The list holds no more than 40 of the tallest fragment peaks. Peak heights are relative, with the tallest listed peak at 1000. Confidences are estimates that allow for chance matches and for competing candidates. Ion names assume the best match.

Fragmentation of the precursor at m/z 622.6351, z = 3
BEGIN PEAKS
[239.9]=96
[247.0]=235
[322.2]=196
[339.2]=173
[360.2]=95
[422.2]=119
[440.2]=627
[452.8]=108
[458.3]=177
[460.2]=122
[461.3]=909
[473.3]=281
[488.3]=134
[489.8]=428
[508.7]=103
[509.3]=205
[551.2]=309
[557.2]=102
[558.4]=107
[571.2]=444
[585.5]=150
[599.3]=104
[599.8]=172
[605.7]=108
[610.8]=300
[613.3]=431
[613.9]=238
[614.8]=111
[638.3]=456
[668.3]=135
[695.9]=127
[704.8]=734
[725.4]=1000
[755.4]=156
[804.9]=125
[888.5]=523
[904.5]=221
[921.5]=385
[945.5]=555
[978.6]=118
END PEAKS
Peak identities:
y2 +FR 322.2
y4 +ND 551.2
y5 +S 638.3
y8 +PVS 921.5
y8++ 461.3
y9 +G 978.6
y9++ 489.8
y11++ +GY 599.8
y13++ +PL 704.8
y14++ +T 755.4
y15++ +V 804.9
b4 458.3
b6 +PL 668.3
b8 +GY 888.5
b9 +G 945.5
b9++ 473.3
y8-NH3 904.5
y13-H2O++ 695.9
b3-H2O 339.2
b4-H2O 440.2
y10++ or b11++ 571.2
b7 or y6 725.4
Interpretation: EQVTPLGYGPVSSNDFR
P(correct): 0.99
Mods: none
Calculated mass: 1864.8955 Da
Matched intensity: 74%
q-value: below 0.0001
Source protein: Uncharacterized protein (AB1Y20_017480, A0AB34JMS8)
Protein positions: 23-39
Organism: Prymnesium parvum
Neutral mass: 1864.883 Da
Residues the ladder does not order: E1-Q2, P5-L6, G7-Y8, P10-S12, N14-D15, F16-R17

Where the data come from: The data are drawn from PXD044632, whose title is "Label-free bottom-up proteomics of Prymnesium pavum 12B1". Material from Prymnesium parvum was analysed. Recorded for this sample: strain: 12B1; material: lyophilized cell pellet; extract: tryptic peptides (urea/SDS lysate). Protein digestion was performed with trypsin. For these measurements the instrument was Orbitrap Fusion and fragmentation was done by CID. Expect fragment mass errors of up to 0.5 m/z.